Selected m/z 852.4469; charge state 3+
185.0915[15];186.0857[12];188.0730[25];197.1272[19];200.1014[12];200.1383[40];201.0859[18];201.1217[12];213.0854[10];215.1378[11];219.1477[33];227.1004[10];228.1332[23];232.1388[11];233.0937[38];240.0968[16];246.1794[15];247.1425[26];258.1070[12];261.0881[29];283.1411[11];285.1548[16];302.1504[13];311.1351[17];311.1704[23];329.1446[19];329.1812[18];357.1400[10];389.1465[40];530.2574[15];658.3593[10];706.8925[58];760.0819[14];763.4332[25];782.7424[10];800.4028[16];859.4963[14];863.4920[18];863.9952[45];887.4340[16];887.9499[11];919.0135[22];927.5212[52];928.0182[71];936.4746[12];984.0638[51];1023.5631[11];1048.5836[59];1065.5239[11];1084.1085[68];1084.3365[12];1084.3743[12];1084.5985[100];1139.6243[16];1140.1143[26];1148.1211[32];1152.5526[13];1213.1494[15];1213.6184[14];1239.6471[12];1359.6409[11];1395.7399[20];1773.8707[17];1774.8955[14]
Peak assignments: 859.4963 [y7] | 658.3593 [y10^2] | 706.8925 [y11^2] | 763.4332 [y12^2] | 863.4920 [y14^2] | 927.5212 [y15^2] | 984.0638 [y16^2] | 1048.5836 [y17^2] | 1084.1085 [y18^2] | 1148.1211 [y19^2] | 261.0881 [b2] | 389.1465 [b3] | 1395.7399 [y11-17] | 919.0135 [y15-17^2] | 1139.6243 [y19-17^2] | 233.0937 [a2] | 311.1351 [internal EQA-18] | 311.1704 [internal IQS-18] | 329.1446 [internal EQA] | 329.1812 [internal IQS] | 928.0182 [y15^2+i]
Suggested sequence: MEQAEIQSLLPHRYPFLLVDR
Assignment confidence: 0.99
Molecular formula: C116H183N31O32S | Calculated monoisotopic mass: 2554.3366 Da | Explained intensity: 47% | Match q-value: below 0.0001 | Protein: 3-hydroxyacyl-[acyl-carrier-protein] dehydratase FabZ (fabZ, A0A0K2GGH0) | Order not shown by the fragments: M1-E2, S8-L9, H12-Y14, P15-R21

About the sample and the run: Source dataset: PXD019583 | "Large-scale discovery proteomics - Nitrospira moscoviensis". The sample is from Nitrospira moscoviensis. Recorded for this sample: run type: fraction series; strain: M-1; genome: NZ_CP011801.1; material: cells; medium: NOB mineral salts medium with nitrite; setting: membrane bioreactor, steady state; extract: soluble protein fraction, high pH reversed-phase fractionated; fraction: high pH fraction 6. The protease here was trypsin. Instrument used: Q Exactive.